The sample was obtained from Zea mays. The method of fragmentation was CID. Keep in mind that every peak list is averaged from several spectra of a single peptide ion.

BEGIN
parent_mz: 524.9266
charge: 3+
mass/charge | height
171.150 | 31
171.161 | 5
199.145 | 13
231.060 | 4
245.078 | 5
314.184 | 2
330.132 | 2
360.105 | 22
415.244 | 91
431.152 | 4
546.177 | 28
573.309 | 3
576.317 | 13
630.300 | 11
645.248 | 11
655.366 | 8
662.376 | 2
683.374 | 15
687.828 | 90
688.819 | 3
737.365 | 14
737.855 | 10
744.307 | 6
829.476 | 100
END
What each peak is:
  829.476 y_7
  415.244 y_7++
  687.828 y_12++
  171.150 a_2
  360.105 int(DDE)
  683.374 int(PRPQGF)
  737.365 y_13++
  199.145 b_2
  576.317 y_5
  630.300 y_11++
  737.855 y_13++ isotope
  744.307 b_7
  245.078 int(DE)
  231.060 int(DD)
  314.184 b_3
  330.132 int(VDD)
Likeliest peptide: VVDDEADPRPQGFK
Confidence: highly likely
Mods: none | Chemical formula: C68H105N19O24 | Intensity explained: 87%